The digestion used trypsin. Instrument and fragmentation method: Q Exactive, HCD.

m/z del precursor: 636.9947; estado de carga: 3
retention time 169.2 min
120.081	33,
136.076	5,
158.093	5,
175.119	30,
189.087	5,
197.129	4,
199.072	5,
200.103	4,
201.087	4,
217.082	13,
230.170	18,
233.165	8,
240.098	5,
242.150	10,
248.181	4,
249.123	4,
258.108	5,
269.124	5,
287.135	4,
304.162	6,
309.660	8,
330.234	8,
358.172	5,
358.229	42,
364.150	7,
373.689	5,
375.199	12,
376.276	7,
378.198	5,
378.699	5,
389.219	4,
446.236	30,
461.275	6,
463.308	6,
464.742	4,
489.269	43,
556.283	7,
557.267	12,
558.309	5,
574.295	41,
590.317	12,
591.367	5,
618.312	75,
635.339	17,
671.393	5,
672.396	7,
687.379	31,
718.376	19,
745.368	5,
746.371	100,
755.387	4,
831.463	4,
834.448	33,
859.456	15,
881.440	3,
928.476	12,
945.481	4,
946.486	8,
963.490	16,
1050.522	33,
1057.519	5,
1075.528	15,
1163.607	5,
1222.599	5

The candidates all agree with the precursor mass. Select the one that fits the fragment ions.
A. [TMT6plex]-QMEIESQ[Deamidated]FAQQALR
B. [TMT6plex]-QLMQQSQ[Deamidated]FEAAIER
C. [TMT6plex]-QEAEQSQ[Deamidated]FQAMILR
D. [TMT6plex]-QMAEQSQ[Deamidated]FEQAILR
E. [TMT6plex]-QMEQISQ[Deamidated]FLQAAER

Final answer: E, [TMT6plex]-QMEQISQ[Deamidated]FLQAAER. b and y ions that find a matching peak: 4 for A, 3 for B, 3 for C, 3 for D and 18 for E.

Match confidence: secure
Fragment ions: 175.119 y1 +R, 304.162 y2 +E, 375.199 y3 +A, 446.236 y4 +A, 574.295 y5 +Q, 687.379 y6 +L, 834.448 y7 +F, 963.490 y8 +Q[Deamidated], 1050.522 y9 +S, 1163.607 y10 +I, 358.229 b1 +[TMT6plex]-Q, 489.269 b2 +M, 618.312 b3 +E, 746.371 b4 +Q, 859.456 b5 +I, 946.486 b6 +S, 1075.528 b7 +Q[Deamidated], 1222.599 b8 +F, 158.093 y1-NH3, 287.135 y2-NH3, 358.172 y3-NH3, 556.283 y5-H2O, 557.267 y5-NH3, 945.481 y8-H2O, 928.476 b6-H2O, 1057.519 b7-H2O, 330.234 a1, 461.275 a2, 590.317 a3, 718.376 a4, 831.463 a5, 189.087 internal-SQ[Deamidated]-CO, 199.072 internal-SQ[Deamidated]-H2O, 200.103 internal-QA, 201.087 internal-AE, 217.082 internal-SQ[Deamidated], 240.098 internal-EQ-H2O, 242.150 internal-QI, 258.108 internal-EQ, 364.150 internal-SQ[Deamidated]F, 389.219 internal-FLQ, 120.081 immonium F, 230.170 intact tag